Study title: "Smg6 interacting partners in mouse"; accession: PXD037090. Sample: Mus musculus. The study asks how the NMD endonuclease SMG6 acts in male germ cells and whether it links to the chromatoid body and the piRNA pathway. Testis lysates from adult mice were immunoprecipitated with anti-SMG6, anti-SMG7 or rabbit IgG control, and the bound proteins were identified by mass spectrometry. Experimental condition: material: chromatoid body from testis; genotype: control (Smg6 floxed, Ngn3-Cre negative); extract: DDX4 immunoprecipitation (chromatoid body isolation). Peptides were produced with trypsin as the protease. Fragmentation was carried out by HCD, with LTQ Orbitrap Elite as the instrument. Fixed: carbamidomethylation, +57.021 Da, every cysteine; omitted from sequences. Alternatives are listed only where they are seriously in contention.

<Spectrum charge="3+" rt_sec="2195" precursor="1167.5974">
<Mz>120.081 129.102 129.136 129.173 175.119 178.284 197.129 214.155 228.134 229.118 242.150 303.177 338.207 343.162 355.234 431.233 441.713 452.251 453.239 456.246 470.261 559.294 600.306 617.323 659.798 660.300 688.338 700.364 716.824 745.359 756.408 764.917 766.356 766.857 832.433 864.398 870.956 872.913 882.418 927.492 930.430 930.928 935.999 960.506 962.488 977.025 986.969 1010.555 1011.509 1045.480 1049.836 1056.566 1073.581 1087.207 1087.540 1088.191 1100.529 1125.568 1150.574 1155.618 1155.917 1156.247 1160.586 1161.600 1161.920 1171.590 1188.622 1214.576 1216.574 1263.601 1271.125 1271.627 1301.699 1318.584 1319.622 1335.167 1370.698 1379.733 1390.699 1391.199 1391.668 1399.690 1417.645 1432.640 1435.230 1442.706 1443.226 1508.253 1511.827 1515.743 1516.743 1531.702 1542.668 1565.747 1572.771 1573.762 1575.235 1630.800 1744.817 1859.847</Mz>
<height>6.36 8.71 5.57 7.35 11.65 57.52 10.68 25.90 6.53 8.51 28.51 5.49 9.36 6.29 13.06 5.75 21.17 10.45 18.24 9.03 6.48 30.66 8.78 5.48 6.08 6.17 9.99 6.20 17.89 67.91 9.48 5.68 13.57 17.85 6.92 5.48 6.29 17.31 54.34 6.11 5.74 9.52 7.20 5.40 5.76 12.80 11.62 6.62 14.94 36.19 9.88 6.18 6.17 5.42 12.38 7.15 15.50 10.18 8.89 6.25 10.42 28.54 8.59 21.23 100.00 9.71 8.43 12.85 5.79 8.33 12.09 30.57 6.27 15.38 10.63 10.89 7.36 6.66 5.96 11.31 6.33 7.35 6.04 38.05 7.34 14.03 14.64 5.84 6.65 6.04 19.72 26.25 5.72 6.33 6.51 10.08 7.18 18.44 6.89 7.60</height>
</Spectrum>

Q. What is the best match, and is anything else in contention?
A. QLLDFSQKLDINLLDNVVNCLYHGEGAQQR
ID confidence: 90%

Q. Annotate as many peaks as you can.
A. 120.081 is Imm-F, 175.119 is y1, 214.155 is a2, 228.134 is internal IN, 229.118 is internal LD, 242.150 is b2, 303.177 is y2, 338.207 is b3-NH3, 343.162 is internal DIN, 355.234 is b3, 431.233 is y3, 441.713 is y8^2+, 452.251 is b4-H2O, 453.239 is b4-NH3, 456.246 is internal LDIN, 470.261 is b4, 559.294 is y5, 600.306 is b5-NH3, 617.323 is b5, 659.798 is y11^2+, 660.300 is y11^2+ isotope, 688.338 is y6, 716.824 is y12^2+, 745.359 is y7, 756.408 is b13-NH3^2+, 764.917 is b13^2+, 766.356 is y13^2+, 766.857 is y13^2+ isotope, 864.398 is y8-H2O, 872.913 is y15^2+, 882.418 is y8, 927.492 is b16-NH3^2+, 930.430 is y16^2+, 930.928 is y16^2+ isotope, 935.999 is b16^2+, 960.506 is b8, 977.025 is b17-NH3^2+, 986.969 is y17^2+, 1045.480 is y9, 1056.566 is b9-NH3, 1087.207 is y28^3+, 1087.540 is y28^3+ isotope, 1100.529 is y19^2+, 1161.600 is precursor-H2O^3+, 1161.920 is precursor-NH3^3+, 1171.590 is b10-NH3, 1188.622 is b10, 1214.576 is y21^2+, 1271.125 is y22^2+, 1271.627 is y22^2+ isotope, 1301.699 is b11, 1318.584 is y11, 1335.167 is y23^2+, 1390.699 is y24-NH3^2+, 1391.199 is y24-NH3^2+ isotope, 1432.640 is y12, 1442.706 is y25^2+, 1511.827 is b13-NH3, 1531.702 is y13, 1573.762 is y27^2+, 1744.817 is y15, 1859.847 is y16